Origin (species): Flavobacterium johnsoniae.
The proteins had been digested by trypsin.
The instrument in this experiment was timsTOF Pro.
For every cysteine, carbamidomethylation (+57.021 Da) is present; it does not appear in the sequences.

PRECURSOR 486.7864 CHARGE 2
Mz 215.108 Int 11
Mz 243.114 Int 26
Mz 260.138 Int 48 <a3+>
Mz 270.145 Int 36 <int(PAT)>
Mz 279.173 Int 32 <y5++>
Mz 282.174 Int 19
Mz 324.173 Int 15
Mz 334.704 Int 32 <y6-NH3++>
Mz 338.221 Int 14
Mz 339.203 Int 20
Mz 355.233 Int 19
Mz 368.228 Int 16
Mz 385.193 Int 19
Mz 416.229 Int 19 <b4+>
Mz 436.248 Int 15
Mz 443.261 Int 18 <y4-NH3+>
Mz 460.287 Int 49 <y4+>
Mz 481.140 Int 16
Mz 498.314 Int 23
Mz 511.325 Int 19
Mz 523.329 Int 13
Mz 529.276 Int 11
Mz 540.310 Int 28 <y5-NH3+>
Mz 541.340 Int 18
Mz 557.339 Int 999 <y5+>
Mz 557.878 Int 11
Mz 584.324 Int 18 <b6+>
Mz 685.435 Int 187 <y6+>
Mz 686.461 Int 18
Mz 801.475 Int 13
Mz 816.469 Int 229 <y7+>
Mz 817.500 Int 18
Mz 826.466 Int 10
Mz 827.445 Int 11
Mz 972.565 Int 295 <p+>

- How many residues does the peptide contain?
  9 residues in total.

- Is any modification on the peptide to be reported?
  No modifications to list.

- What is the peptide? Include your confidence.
  GVMKPATIR, 99%

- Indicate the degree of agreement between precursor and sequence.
  The calculated m/z is 486.7866, so the error is -0.4 ppm.

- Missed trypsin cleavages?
  None.

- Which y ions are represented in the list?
  y4, y5, y6 and y7.